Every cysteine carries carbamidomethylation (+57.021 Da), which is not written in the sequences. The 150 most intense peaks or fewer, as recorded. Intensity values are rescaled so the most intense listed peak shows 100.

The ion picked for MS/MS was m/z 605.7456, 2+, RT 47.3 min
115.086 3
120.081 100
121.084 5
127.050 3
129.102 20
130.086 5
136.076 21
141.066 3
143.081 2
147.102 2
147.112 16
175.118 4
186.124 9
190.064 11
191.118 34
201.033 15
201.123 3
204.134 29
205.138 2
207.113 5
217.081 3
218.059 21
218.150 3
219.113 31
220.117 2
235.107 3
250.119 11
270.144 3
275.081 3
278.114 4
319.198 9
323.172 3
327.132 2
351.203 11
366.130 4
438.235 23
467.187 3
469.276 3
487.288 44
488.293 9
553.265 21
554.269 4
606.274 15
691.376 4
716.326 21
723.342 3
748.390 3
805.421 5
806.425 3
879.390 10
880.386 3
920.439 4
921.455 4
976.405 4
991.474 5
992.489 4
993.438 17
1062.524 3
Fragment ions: y1+ 147.112, y2+ 204.134, y3+ 351.203, y4+ 438.235, y5+ 553.265, y6+ 716.326, y7+ 879.390, y8+ 993.438, b2+ 218.059, y1-H2O+ 129.102, y1-NH3+ 130.086, y2-H2O+ 186.124, y8-NH3+ 976.405, a2+ 190.064, SF-CO internal 207.113, SF internal 235.107, NY-CO internal 250.119, CN internal 275.081, NY internal 278.114, YY internal 327.132, YN(deam)S internal 366.130, imm(F) 120.081, imm(Y) 136.076, imm(F) isotope 121.084, y2+ isotope 205.138, y5+ isotope 554.269, y7+ isotope 880.386
Top candidate: GCNYYN(deam)SFGK [very high]
PTMs: deamidation on N6
Molecular formula: C53H71N13O18S
Mass error: +0.5 ppm
Matched intensity: 62%

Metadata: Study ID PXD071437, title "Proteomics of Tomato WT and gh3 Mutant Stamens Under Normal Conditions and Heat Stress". Sample origin: Solanum lycopersicum. Sample details: strain: Micro-Tom; material: stamens from 10 mm floral buds. Proteins were subjected to digestion with trypsin. The measurements were made on Q Exactive.